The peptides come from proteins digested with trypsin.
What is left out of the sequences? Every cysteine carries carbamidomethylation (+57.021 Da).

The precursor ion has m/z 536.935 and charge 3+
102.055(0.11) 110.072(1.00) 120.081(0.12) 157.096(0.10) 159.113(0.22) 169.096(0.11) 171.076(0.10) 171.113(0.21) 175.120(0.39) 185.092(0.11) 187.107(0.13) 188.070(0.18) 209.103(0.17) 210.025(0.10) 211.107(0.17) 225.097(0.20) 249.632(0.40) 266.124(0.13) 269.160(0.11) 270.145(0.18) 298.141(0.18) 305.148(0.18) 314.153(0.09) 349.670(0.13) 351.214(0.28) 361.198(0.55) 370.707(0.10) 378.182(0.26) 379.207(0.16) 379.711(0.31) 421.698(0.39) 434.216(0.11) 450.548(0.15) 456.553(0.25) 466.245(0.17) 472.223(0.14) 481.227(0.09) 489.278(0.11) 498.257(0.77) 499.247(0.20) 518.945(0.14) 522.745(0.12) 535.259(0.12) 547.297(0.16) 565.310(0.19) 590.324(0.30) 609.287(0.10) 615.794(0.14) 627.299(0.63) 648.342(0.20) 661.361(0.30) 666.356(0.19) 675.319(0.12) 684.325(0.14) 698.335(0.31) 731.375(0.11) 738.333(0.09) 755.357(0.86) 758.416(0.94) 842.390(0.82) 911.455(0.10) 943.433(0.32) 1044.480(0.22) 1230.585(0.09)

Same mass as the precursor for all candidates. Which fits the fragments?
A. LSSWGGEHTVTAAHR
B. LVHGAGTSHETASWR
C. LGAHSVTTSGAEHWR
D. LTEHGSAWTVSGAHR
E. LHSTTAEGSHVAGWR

LGAHSVTTSGAEHWR, labeled C. For the b and y ions, the match counts are 1 for A, 2 for B, 25 for C, 1 for D and 3 for E.

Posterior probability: 0.99
Interpreted peaks: 102.055 -> E immonium | 110.072 -> H immonium | 159.113 -> int(SV-CO) | 169.096 -> int(SV-H2O) | 171.113 -> b2 | 175.120 -> y1 | 187.107 -> int(SV) | 209.103 -> int(AH) | 225.097 -> int(HS) | 249.632 -> y3 2+ | 266.124 -> int(GAH) | 305.148 -> y4-H2O 2+ | 314.153 -> y4 2+ | 349.670 -> y5 2+ | 351.214 -> a4 | 361.198 -> y2 | 378.182 -> y6 2+ | 379.207 -> b4 | 421.698 -> y7 2+ | 456.553 -> y12 3+ | 466.245 -> b5 | 472.223 -> y8 2+ | 481.227 -> y3-NH3 | 498.257 -> y3 | 522.745 -> y9 2+ | 547.297 -> b6-H2O | 565.310 -> b6 | 609.287 -> y4-H2O | 615.794 -> y11 2+ | 627.299 -> y4 | 648.342 -> b7-H2O | 666.356 -> b7 | 675.319 -> y12-H2O 2+ | 684.325 -> y12 2+ | 698.335 -> y5 | 738.333 -> y6-NH3 | 755.357 -> y6 | 842.390 -> y7 | 911.455 -> b10 | 943.433 -> y8 | 1044.480 -> y9 | 1230.585 -> y11